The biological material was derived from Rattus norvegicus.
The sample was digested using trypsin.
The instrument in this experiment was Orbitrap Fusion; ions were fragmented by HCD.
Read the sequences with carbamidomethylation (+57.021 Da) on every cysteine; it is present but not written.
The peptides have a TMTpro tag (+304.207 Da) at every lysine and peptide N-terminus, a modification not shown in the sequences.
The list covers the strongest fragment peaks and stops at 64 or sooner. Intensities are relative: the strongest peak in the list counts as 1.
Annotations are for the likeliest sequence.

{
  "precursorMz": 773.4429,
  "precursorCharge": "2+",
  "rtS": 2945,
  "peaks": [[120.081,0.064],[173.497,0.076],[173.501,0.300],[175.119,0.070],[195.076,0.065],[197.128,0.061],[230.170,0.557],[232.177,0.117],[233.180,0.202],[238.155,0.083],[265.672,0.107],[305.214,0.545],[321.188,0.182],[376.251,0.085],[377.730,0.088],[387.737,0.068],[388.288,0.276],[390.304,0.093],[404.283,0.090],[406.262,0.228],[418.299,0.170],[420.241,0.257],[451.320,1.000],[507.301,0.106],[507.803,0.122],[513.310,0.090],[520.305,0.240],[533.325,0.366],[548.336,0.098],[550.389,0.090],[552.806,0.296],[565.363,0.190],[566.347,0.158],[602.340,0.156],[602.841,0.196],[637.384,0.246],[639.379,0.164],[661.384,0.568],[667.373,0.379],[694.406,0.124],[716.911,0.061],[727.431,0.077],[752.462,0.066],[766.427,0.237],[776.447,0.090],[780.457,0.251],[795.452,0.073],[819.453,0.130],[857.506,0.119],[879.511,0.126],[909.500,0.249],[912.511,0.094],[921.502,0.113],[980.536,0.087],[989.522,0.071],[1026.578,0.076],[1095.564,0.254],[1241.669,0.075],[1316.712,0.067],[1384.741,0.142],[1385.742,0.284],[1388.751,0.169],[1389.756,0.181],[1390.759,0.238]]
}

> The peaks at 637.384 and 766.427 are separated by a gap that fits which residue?
The residue matching the gap of 129.043 is glutamate (E), residue mass 129.043.

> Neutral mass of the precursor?
1544.871 Da, which is the difference m/z − 1.00728 multiplied by 2.

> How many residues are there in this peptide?
Its length is 8 residues.

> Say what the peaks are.
120.08,Imm-F
305.21,tag ion
406.26,b1
451.32,y1
520.31,b2
548.34,y2-H2O
566.35,y2
637.38,y3
639.38,a3
667.37,b3
752.46,a4
766.43,y4
780.46,b4
879.51,y5
909.50,b5
980.54,b6
1026.58,y6
1095.56,b7

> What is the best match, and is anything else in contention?
1. TNFIEADK [0.99]

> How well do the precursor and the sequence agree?
That is an error of +1.1 ppm, since the calculated m/z is 773.4421.

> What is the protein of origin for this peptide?
Brefeldin A-inhibited guanine nucleotide-exchange protein 1 (Arfgef1, D4A631), residues 72 to 79 (other genes whose proteins hold it: 1).